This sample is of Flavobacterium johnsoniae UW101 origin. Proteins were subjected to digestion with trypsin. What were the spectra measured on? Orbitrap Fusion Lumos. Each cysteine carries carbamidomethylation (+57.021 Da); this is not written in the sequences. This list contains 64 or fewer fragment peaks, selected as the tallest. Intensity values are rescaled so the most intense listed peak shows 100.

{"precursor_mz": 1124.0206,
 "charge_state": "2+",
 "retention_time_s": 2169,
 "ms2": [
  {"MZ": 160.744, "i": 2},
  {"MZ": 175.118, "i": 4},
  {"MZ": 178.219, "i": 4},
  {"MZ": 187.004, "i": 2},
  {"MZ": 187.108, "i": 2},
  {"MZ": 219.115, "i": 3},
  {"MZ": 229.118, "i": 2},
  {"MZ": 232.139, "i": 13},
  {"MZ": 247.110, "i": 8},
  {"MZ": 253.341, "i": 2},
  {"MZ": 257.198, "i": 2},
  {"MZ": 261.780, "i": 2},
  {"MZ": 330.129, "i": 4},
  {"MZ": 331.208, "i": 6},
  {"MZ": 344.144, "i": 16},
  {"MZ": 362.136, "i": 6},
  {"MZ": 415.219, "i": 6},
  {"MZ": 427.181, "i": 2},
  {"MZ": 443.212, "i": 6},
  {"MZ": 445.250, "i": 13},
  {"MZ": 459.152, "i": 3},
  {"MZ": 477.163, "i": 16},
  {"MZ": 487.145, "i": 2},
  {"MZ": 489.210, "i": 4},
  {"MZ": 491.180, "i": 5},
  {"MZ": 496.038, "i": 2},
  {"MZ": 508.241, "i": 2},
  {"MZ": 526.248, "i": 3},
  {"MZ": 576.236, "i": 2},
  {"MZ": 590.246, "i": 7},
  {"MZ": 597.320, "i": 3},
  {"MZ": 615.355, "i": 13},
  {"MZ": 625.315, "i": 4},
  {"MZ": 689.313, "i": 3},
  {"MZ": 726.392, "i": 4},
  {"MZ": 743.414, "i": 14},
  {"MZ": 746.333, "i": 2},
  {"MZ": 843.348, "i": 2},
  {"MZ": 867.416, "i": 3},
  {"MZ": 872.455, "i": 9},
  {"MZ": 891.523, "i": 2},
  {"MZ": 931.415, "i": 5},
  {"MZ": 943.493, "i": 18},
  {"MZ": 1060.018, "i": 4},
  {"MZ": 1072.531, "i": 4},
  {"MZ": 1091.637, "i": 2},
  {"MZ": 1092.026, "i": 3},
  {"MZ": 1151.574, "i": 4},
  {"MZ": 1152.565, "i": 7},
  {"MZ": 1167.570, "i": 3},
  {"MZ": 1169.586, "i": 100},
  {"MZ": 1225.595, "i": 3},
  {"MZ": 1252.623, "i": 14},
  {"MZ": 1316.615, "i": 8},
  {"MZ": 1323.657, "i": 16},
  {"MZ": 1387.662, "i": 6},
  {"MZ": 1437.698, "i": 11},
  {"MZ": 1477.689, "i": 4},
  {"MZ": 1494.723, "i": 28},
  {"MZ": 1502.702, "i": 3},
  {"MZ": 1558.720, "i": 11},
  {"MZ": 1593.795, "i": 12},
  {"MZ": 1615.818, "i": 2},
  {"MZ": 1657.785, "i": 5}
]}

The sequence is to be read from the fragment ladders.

From precursor m/z 1124.0206 and charge 2+, the neutral mass comes to 2246.027 Da.

y series from the C-terminal end, starting value H2O + H+ (19.018):
y1 175.118: +156.100 = R
y2 232.139: +57.021 = G
y3 331.208: +99.069 = V
y4 445.250: +114.042 = N
y6 615.355: +170.105 = maybe A + V, or G + L/I; order not shown
y7 743.414: +128.059 = Q
y8 872.455: +129.041 = E
y9 943.493: +71.038 = A
y10 1072.531: +129.038 = E
y11 1169.586: +97.055 = P
y12 1316.615: +147.029 = M(+15.99)
y13 1387.662: +71.047 = A
y15 1558.720: +171.058 = maybe G + N; order not shown
y16 1657.785: +99.065 = V
From: last y ion; to: whole peptide (MH+); difference: 589.25 = a stretch of undetermined residues

Reading from the N-terminal end, the b series starts at a proton (1.007):
b2 229.118: +228.111 = maybe D + L/I, or E + V, or M + P; order not shown
b3 344.144: +115.026 = D
b4 443.212: +99.068 = V
b5 590.246: +147.034 = M(+15.99)
b6 689.313: +99.067 = V
b7 746.333: +57.020 = G
b9 931.415: +185.082 = maybe A + N, or G + Q; order not shown

Given the precursor mass, the b ion at 746.333 and the y ion at 1387.662 break bonds that are 114.05 apart: N

From these steps alone: [228.111]DVM(+15.99)VGNAM(+15.99)PEAEQ[170.105]NVGR.

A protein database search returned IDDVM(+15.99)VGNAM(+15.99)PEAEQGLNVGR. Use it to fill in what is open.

228.111 Da is ID, whose residues add up to 228.111.
170.105 Da is GL, whose residues add up to 170.106.
Whole peptide: calculated 2246.031 Da, measured 2246.027.

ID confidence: almost certain
Marked peaks:
175.12	y1
232.14	y2
331.21	y3
445.25	y4
615.36	y6
743.41	y7
872.46	y8
943.49	y9
1072.53	y10
1169.59	y11
1316.62	y12
1387.66	y13
1558.72	y15
1657.79	y16
229.12	b2
344.14	b3
443.21	b4
590.25	b5
689.31	b6
746.33	b7
931.42	b9
726.39	y7-NH3
1151.57	y11-H2O
1152.57	y11-NH3
1252.62	y12-CH4SO
1323.66	y13-CH4SO
1437.70	y14-CH4SO
1494.72	y15-CH4SO
1593.80	y16-CH4SO
526.25	b5-CH4SO
625.32	b6-CH4SO
843.35	b8-NH3
867.42	b9-CH4SO
415.22	a4
1092.03	precursor-CH4SO++
219.12	internal-VM(+15.99)-CO
247.11	internal-VM(+15.99)
330.13	internal-DDV
362.14	internal-DVM(+15.99)
427.18	internal-PEAE
477.16	internal-DDVM(+15.99)